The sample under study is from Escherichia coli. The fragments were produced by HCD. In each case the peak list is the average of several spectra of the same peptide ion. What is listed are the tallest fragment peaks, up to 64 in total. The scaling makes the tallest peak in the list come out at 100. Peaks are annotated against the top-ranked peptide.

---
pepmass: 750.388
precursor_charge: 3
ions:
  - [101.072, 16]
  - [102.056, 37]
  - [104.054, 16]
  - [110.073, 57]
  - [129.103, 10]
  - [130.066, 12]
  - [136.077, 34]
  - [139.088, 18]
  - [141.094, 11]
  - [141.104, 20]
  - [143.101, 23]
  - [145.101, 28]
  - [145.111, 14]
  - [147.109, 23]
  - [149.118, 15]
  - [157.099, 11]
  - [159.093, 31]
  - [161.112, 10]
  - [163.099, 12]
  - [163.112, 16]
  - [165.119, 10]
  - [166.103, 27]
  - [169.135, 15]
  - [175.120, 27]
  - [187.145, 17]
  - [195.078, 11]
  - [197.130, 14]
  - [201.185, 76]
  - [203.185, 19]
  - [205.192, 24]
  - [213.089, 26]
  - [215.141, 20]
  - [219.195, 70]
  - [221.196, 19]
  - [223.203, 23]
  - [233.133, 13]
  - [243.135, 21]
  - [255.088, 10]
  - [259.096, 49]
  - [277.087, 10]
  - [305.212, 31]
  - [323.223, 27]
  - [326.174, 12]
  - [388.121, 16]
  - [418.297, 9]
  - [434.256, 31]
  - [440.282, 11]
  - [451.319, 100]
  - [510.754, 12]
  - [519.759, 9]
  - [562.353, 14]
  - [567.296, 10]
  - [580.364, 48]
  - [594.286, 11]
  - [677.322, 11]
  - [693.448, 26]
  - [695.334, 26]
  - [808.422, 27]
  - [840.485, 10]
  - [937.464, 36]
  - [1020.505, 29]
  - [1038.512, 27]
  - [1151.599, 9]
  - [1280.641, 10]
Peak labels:
451.32 y1 +K[iTRAQ8plex]
580.36 y2 +E
693.45 y3 +L
840.49 y4 +M[Oxidation]
434.26 b1 +[iTRAQ8plex]-E
594.29 b2 +C[Carbamidomethyl]
695.33 b3 +T
808.42 b4 +L
937.46 b5 +E
1038.51 b6 +T
1151.60 b7 +L
1280.64 b8 +E
562.35 y2-H2O
677.32 b3-H2O
1020.51 b6-H2O
102.06 immonium E
104.05 immonium M
305.21 intact tag
Best hit: [iTRAQ8plex]-EC[Carbamidomethyl]TLETLEEM[Oxidation]LEK[iTRAQ8plex] - 0.99
PTMs: an iTRAQ 8-plex tag on the N-terminus, carbamidomethylation on C2, oxidation on M10 and an iTRAQ 8-plex tag on K13
Formula: C81[13C]14H161N21[15N]2O34S2
Monoisotopic mass: 2248.1428 Da
Intensity explained: 34%
Protein: DNA-binding protein H-NS (hns, P0ACF8)
Species: Escherichia coli